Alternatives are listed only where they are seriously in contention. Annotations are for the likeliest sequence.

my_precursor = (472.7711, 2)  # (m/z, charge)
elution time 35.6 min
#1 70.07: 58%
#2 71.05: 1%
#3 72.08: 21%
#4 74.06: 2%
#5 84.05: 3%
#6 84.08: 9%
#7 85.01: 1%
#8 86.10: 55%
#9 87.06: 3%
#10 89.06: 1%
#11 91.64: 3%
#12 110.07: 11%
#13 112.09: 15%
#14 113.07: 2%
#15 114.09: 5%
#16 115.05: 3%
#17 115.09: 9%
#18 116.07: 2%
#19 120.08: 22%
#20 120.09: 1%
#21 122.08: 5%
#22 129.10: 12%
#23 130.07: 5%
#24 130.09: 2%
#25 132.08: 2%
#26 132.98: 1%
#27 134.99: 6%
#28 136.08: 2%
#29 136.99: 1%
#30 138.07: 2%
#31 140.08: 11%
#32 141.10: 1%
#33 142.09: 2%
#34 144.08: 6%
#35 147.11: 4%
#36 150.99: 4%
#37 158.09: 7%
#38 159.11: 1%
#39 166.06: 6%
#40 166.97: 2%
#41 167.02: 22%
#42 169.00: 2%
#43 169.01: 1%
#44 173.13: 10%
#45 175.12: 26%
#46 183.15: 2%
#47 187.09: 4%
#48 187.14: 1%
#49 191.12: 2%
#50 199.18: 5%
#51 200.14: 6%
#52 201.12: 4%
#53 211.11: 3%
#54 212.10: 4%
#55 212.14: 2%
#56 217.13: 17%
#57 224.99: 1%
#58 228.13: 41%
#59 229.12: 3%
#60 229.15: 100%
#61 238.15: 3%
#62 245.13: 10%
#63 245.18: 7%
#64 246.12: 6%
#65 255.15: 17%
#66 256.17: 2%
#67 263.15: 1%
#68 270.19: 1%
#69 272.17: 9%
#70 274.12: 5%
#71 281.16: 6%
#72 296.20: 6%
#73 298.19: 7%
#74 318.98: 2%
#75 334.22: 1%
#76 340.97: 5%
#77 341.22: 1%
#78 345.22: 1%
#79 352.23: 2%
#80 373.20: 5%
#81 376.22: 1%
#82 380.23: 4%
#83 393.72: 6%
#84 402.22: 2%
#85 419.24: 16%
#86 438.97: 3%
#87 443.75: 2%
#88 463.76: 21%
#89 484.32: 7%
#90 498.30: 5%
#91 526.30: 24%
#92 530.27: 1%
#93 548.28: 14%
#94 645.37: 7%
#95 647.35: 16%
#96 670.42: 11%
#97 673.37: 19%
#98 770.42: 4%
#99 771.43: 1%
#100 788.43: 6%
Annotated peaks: y1 +R 175.12, y2 +P 272.17, y3 +F 419.24, y4 +E 548.28, y5 +V 647.35, b1 +[+27.9949]-L 142.09, b2 +R 298.19, b4 +VE 526.30, b5 +F 673.37, b6 +P 770.42, y1-NH3 158.09, y2-NH3 255.15, y3-NH3 402.22, y4-H2O 530.27, y6-NH3++ 393.72, b2-NH3 281.16, b3-NH3 380.23, a1 114.09, a2 270.19, a4 498.30, a5 645.37, p-H2O++ 463.76, internal-VE-CO 201.12, internal-VE-H2O 211.11, internal-FP-CO 217.13, internal-VE 229.12, internal-FP 245.13, immonium P 70.07, immonium V 72.08, immonium E-H2O 84.05, immonium L/I 86.10, immonium R-NH3 112.09, immonium F 120.08
Candidates:
* [+27.9949]-LRVEFPR | 85%
Modified residues: formylation on the N-terminus
Elemental formula: C43H69N13O11
Precursor error: +3.9 ppm
Observed mass: 943.528 Da

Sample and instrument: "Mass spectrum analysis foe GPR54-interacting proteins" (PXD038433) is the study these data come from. Species sampled: Mus musculus. The study asks how the GPCR Gpr54, activated by kisspeptin-10 (Kp-10), controls Src kinase activity in osteoclasts. Gpr54 was immunoprecipitated from RAW264.7 macrophage lysates with or without 20 minutes of Kp-10 treatment, and co-precipitated proteins, especially phosphatases, were identified by label-free mass spectrometry. Recorded for this sample: strain: RAW264.7; material: macrophage cell line whole-cell lysate; time: 20 minutes; extract: anti-Gpr54 immunoprecipitation, on-bead tryptic digest. Cleaved with trypsin. Fragmentation by HCD; spectra measured on Q Exactive.